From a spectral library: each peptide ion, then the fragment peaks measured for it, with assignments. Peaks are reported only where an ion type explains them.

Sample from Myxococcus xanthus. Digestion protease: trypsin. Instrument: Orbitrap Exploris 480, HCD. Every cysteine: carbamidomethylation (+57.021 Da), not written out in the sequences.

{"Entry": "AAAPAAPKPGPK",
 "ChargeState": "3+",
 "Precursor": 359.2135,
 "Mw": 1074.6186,
 "mzs": [288.18,311.17,312.20,337.19,347.72,383.23,398.24,431.76,456.26,467.28,623.39,694.43,765.46,862.52],
 "intensities": [77,112,51,53,65,51,301,999,238,211,475,318,360,78],
 "ion": ["y9(3+)","b4","y6(2+)","internal PAAP","y7(2+)","y8(2+)","y4","y9(2+)","b11-H2O(2+)","y10(2+)","y6","y7","y8","y9"]}
P(correct): 99%

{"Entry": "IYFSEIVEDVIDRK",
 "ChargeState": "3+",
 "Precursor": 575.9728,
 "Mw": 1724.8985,
 "mzs": [277.15,364.15,424.23,630.40,651.85,652.35,725.38,745.42,806.91,874.45,973.53],
 "intensities": [519,335,388,419,349,547,999,401,588,389,567],
 "ion": ["b2","internal FSE","b3","y5","y11(2+)","y11(2+)+i","y12(2+)","y6","y13(2+)","y7","y8"]}
P(correct): 99%

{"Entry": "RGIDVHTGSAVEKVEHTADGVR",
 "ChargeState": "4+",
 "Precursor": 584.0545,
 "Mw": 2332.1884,
 "mzs": [331.21,339.69,369.18,378.19,390.21,418.72,433.71,442.24,453.23,462.24,488.75,492.24,497.75,517.27,541.31,547.29,556.29,572.62,579.55,579.80,598.30,600.31,611.81,618.32,620.81,631.33,668.34,670.35,678.36,705.86,740.39,749.37,755.38,768.89,777.90,781.39,819.41,828.42,884.42,983.49,1111.58],
 "intensities": [267,335,50,138,173,57,52,762,73,74,77,56,80,132,373,84,58,56,724,999,129,50,91,240,57,217,82,57,92,51,118,54,161,52,246,47,53,323,153,111,46],
 "ion": ["y3","b6(2+)","y7-H2O(2+)","y7(2+)","b7(2+)","b8(2+)","y8-H2O(2+)","b4","b9-H2O(2+)","b9(2+)","b10-H2O(2+)","y9(2+)","b10(2+)","y5","b5","b11(2+)","y10(2+)","b16(3+)","precursor-H2O(4+)","precursor-NH3(4+)","y17(3+)","y6-H2O","b12(2+)","y6","y11(2+)","y18(3+)","b19(3+)","y12(2+)","b6","y13(2+)","y14-H2O(2+)","y14(2+)","y7","y15-H2O(2+)","y15(2+)","b15-NH3(2+)","b8-NH3","y16(2+)","y8","y9","y10"]}
P(correct): 99%